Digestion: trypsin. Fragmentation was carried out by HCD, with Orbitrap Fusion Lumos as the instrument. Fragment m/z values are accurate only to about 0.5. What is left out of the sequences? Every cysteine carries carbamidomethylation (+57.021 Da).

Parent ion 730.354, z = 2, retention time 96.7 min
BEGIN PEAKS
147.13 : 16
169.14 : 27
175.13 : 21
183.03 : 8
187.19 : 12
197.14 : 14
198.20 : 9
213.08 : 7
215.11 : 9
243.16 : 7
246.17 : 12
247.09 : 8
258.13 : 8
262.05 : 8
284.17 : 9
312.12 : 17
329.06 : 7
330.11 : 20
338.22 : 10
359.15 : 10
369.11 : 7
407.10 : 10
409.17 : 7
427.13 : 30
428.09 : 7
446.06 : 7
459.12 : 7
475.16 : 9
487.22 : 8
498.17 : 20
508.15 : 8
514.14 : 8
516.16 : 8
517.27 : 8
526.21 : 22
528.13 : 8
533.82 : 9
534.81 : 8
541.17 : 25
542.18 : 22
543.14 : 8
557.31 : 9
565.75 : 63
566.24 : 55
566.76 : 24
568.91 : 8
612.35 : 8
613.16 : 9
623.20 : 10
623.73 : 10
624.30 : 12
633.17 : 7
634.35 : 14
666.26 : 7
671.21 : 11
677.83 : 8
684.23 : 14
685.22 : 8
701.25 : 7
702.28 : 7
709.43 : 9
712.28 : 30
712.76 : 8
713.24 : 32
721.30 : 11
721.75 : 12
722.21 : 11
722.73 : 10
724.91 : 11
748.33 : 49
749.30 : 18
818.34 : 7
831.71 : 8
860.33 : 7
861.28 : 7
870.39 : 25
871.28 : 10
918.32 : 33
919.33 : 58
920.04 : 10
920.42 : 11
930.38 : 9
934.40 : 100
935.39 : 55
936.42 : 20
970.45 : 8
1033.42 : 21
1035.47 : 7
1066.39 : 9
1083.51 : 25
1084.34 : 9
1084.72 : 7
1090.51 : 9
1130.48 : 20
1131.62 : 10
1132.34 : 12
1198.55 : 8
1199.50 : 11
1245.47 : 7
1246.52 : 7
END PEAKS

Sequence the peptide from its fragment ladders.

The uncharged mass of the precursor at m/z 730.354 (2+) is 1458.693 Da.

y ladder, starting at 19.018 for water plus a proton, read from the C-terminus:
y1 175.13: +156.11 = R
y2 246.17: +71.04 = A
y3 359.15: +112.98 = L/I
y4 487.22: +128.07 = K/Q
y5 634.35: +147.13 = a mass that would fit F, or M(+15.99)
y6 748.33: +113.98 = N
y7 934.40: +186.07 = W
y8 1033.42: +99.02 = V
y9 1130.48: +97.06 = P
y10 1245.47: +114.99 = D
Delta mass, final y ion to intact peptide (MH+): 214.23 = a gap consistent with D + V, or L/I + T

b series, N-terminal end first, starting from the mass of a proton (1.007):
b2 215.11: +214.10 = a gap consistent with D + V, or L/I + T
b3 330.11: +115.00 = D
b4 427.13: +97.02 = P
b5 526.21: +99.08 = V
b6 712.28: +186.07 = W

So far the sequence reads [gap 214.10]DPVWN[gap 147.13](K/Q)LAR, with masses in place of the unread parts. L is written for L/I.

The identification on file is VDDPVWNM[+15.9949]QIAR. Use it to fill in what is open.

Gap 214.10 -> VD (214.095)
Gap 147.13 -> M[+15.9949] (147.035)
The peptide's calculated mass is 1458.693 Da.

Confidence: 0.99
Matched peaks:
y1: 175.13
b2-H2O: 197.14
b2: 215.11
y2: 246.17
b3-H2O: 312.12
b3: 330.11
y3: 359.15
b4-H2O: 409.17
b4: 427.13
b4 isotope: 428.09
y4: 487.22
a5: 498.17
b5-H2O: 508.15
b5: 526.21
y9++: 565.75
y5: 634.35
b6: 712.28
parent-H2O++: 721.30
y6: 748.33
y6 isotope: 749.30
y7: 934.40
y7 isotope: 935.39
y8: 1033.42
b9-H2O: 1083.51
b9-H2O isotope: 1084.34
y9: 1130.48
y9 isotope: 1131.62
y10: 1245.47